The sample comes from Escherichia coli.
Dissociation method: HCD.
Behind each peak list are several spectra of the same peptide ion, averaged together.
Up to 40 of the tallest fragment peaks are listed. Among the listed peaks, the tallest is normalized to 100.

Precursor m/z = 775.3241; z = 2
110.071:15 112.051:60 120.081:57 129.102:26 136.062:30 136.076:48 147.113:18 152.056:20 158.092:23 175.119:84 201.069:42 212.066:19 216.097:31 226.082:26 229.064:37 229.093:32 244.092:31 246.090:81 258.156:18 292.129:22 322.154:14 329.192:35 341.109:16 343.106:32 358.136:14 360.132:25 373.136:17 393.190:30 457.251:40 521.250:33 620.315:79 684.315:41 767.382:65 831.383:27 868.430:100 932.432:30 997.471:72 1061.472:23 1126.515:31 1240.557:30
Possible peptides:
* MNNEETFYQAM[Oxidation]R [almost certain, 99%]
PTMs: oxidation on M11; Elemental formula: C64H96N18O23S2; Monoisotopic mass: 1548.6337 Da; Share of listed intensity explained: 74%; Protein's organism: Escherichia coli; Order taken from the database: M1-N2
Peak annotations:
- y1+ +R, 175.119
- y2+ +M[Oxidation], 322.154
- y3+ +A, 393.190
- y4+ +Q, 521.250
- y5+ +Y, 684.315
- y6+ +F, 831.383
- y7+ +T, 932.432
- y8+ +E, 1061.472
- b2+ +MN, 246.090
- b3+ +N, 360.132
- y1-NH3+, 158.092
- y2-CH4SO+, 258.156
- y3-CH4SO+, 329.192
- y4-CH4SO+, 457.251
- y5-CH4SO+, 620.315
- y6-CH4SO+, 767.382
- y7-CH4SO+, 868.430
- y8-CH4SO+, 997.471
- y9-CH4SO+, 1126.515
- y10-CH4SO+, 1240.557
- b2-NH3+, 229.064
- b3-NH3+, 343.106
- NNE internal, 358.136
- NEE internal, 373.136
- imm(F), 120.081
- imm(Y), 136.076